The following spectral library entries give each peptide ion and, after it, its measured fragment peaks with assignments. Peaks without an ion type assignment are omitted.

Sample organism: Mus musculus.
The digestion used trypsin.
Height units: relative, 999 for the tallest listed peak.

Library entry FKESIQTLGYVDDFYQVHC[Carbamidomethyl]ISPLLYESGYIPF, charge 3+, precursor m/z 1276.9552
120.081: 25 immonium F, 136.076: 448 immonium Y, 183.149: 38 int. PL-CO, 211.144: 39 int. PL, 249.159: 27 int. LY-CO
263.139: 999 y2, 276.168: 34 b2, 277.155: 24 int. LY, 293.113: 51 int. YE, 308.124: 29 int. SGY
324.227: 29 int. PLL, 376.224: 64 y3, 421.209: 19 int. SGYI, 605.329: 36 b5, 616.331: 29 int. PLLYE
929.511: 20 b8-H2O, 947.520: 68 b8, 1004.542: 23 b9, 1086.024: 23 b18++, 1166.048: 27 b19++
1167.596: 28 b10, 1222.588: 48 b20++, 1257.087: 52 b21-H2O++, 1257.595: 99 b21-NH3++, 1266.100: 110 b21++
1362.659: 31 b23-NH3++, 1371.170: 139 b23++, 1381.684: 23 b12, 1427.720: 100 b24++, 1509.254: 20 b25++
Estimated probability: 0.99